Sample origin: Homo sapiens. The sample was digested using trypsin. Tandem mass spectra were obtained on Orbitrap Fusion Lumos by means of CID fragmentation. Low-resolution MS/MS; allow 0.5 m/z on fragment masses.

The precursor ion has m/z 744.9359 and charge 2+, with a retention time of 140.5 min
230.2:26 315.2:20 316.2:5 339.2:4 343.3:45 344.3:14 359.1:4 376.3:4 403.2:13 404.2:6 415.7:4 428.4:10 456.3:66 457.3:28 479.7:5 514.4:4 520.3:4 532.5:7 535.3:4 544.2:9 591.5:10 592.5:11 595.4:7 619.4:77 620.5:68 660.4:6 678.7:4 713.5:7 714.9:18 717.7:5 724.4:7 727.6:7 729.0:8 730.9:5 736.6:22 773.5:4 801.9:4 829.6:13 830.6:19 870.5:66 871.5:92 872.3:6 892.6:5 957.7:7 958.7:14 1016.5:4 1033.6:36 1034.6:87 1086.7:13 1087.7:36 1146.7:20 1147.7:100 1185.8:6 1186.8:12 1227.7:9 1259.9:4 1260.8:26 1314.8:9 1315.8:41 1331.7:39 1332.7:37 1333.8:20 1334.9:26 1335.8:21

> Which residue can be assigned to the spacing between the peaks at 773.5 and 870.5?
Between the peaks lies a gap of 97.0, matching proline (P), for which the residue mass is 97.1.

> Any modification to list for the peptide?
Yes, this peptide carries a TMT 6/10/11-plex tag on the N-terminus.

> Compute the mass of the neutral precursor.
A neutral mass of 1487.857 Da follows from (m/z − 1.00728) × 2.

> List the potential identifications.
(+229.16)-LLYPLQEVER
P(correct): 0.99

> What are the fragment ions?
b3: 619.4
b2: 456.3
y7: 870.5
b1: 343.3
y8: 1033.6
b2 M+1: 457.3
y9: 1146.7
a1: 315.2
y3: 403.2
b7: 1086.7
b5: 829.6
a3: 591.5
a2: 428.4
b9: 1314.8
b6: 957.7
b8: 1185.8
y5: 660.4
y8-NH3: 1016.5
y6: 773.5
y4-H2O: 514.4

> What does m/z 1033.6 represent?
What appears at m/z 1033.6 is y8, namely the last 8 residues (YPLQEVER), charge 1+.

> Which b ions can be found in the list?
b1, b2, b3, b5, b6, b7, b8 and b9.